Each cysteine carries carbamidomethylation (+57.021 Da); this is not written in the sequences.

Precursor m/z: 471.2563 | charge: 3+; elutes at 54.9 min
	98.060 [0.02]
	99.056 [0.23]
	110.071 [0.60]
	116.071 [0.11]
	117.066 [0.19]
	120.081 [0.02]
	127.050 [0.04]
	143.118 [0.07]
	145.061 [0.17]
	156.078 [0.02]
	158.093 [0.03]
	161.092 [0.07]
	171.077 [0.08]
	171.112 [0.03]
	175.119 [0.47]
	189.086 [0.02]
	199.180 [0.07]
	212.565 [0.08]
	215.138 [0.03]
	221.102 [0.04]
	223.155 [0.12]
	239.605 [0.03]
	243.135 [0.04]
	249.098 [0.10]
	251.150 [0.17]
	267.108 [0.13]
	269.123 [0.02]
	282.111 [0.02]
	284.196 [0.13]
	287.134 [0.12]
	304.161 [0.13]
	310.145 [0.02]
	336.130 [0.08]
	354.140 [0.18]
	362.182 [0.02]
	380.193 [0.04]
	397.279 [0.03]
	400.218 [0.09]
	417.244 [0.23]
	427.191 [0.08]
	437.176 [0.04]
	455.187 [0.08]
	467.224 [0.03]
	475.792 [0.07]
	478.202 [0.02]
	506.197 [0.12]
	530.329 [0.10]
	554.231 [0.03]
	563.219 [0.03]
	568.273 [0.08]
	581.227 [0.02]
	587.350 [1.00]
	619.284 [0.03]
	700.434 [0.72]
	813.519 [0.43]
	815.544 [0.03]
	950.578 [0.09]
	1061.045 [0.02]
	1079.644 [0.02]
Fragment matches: imm H (110.07), a2 (117.07), b2-H2O (127.05), int(IG-CO) (143.12), b2 (145.06), y1-NH3 (158.09), int(ST-CO) (161.09), int(ST-H2O) (171.08), int(IG) (171.11), y1 (175.12), int(ST) (189.09), int(LE-CO) (215.14), int(HL-CO) (223.16), int(LE) (243.14), int(EH-H2O) (249.10), int(HL) (251.15), int(EH) (267.11), int(LIG) (284.20), y2-NH3 (287.13), y2 (304.16), int(SEH-H2O) (336.13), int(SEH) (354.14), int(EHL-H2O) (362.18), int(EHL) (380.19), int(LIGL) (397.28), y3-NH3 (400.22), y3 (417.24), int(TSEH) (455.19), int(SEHL) (467.22), y8^2 (475.79), y4 (530.33), b6-H2O (581.23), y5 (587.35), y6 (700.43), y7 (813.52), y8 (950.58)
Likeliest peptide: GSTSEHLIGLLER (confidence 99%)
Mods: none
Calculated monoisotopic mass: 1410.7467 Da
Share of listed intensity explained: 84%
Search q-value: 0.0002
Source protein: Small ribosomal subunit protein uS4 (rpsD, A0A1I7N388)
Residues: 82-94
Measured neutral mass: 1410.747 Da
Order not fixed by the main ion series: G1-S2, T3-E5

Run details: Species sampled: Hyphomicrobium sp. MC8b. Sample conditions: strain: MC8b; material: cells; medium: mineral minimal medium; time: exponential phase; genome: PRJEB40967. Proteins were cut into peptides with trypsin. Mass spectrometer used: Q Exactive HF.